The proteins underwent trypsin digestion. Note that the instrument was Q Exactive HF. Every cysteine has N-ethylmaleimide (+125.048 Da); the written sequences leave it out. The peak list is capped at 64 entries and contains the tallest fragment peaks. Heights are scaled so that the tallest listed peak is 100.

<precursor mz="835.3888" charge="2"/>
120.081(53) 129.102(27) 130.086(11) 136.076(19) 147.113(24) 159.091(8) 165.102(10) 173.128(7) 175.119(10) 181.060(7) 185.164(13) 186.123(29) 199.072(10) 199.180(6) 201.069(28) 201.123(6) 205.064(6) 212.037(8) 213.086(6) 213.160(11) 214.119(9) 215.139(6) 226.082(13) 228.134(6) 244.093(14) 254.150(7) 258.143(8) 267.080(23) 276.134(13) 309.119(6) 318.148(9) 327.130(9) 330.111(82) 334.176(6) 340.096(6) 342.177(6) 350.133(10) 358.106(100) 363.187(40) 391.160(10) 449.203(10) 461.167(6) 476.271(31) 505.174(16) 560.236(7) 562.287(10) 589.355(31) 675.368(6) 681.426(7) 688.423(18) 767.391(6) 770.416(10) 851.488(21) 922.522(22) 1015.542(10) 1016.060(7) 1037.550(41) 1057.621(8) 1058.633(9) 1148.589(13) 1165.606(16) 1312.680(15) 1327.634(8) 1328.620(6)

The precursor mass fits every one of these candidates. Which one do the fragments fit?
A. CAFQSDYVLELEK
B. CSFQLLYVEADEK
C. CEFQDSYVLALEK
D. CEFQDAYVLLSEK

Selected: D, CEFQDAYVLLSEK. b and y ions matched: 1 for A, 1 for B, 7 for C and 12 for D.

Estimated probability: 0.99
Matched peaks:
y1	147.113
y3	363.187
y4	476.271
y5	589.355
y6	688.423
y7	851.488
y8	922.522
y9	1037.550
y10	1165.606
y11	1312.680
b2	358.106
b3	505.174
y1-H2O	129.102
y1-NH3	130.086
y2-H2O	258.143
y10-NH3	1148.589
b2-H2O	340.096
a1	201.069
a2	330.111
internal LS-CO	173.128
internal VL-CO	185.164
internal LS	201.123
internal VL	213.160
internal QD	244.093
internal FQ	276.134
internal AYV	334.176
internal DAY	350.133
internal FQD	391.160
internal DAYV	449.203
imm F	120.081
imm Y	136.076